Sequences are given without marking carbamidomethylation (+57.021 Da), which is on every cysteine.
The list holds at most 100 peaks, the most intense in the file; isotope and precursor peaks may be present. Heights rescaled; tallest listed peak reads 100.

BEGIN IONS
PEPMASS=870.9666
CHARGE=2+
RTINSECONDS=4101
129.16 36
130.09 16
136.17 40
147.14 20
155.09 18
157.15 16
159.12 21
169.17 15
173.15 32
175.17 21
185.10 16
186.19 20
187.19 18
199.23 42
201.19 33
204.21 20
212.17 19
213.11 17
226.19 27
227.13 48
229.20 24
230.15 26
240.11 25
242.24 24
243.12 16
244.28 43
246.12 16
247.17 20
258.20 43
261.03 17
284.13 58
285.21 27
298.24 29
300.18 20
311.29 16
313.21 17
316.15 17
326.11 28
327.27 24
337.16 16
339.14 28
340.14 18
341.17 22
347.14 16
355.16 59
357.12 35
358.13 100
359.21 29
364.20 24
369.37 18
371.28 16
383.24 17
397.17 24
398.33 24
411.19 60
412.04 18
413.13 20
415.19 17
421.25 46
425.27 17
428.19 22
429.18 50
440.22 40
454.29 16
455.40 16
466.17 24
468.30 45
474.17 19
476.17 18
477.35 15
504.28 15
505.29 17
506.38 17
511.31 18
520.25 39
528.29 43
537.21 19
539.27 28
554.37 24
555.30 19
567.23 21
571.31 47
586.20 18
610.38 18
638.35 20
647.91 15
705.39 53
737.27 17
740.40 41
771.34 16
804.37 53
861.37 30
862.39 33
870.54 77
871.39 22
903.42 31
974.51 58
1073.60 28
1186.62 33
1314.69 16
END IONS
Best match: SIPEGALVAVVGQVGCGK
How sure: 99%
Competing matches: none
Mods: only the fixed ones; Elemental formula: C75H129N21O24S; Precursor error: -3.1 ppm; Protein match: Multidrug resistance-associated protein 1 (ABCC1, P33527); Position in protein: 667-684; Protein's organism: Homo sapiens; Peptide ends: one end was not made by the enzyme; Residues whose order the peaks leave open: S1-I2, G5-A6, G12-Q13
Ions assigned:
ion	m/z
y1-H2O	129.16
y1	147.14
a2	173.15
y2-H2O	186.19
b2	201.19
y2	204.21
b3	298.24
y3-NH3	347.14
y3	364.20
y4	421.25
b5-H2O	466.17
y5	520.25
b6-H2O or y11++	537.21
b6	555.30
y7	705.39
y8	804.37
y9	903.42
y10	974.51
y11	1073.60
y12	1186.62
y14	1314.69

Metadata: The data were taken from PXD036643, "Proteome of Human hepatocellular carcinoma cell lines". Sample origin: Homo sapiens. The sample: run type: fraction series; strain: HCCLM3; material: cultured cells; health: hepatocellular carcinoma; medium: DMEM with 10% fetal bovine serum; extract: whole-cell lysate tryptic peptides, high-pH reversed-phase fractionated; fraction: 6. Enzyme used for proteolysis: trypsin. The instrument was Q Exactive HF, and the fragmentation method was HCD. Fragment masses are of low resolution, good to about 0.5 m/z.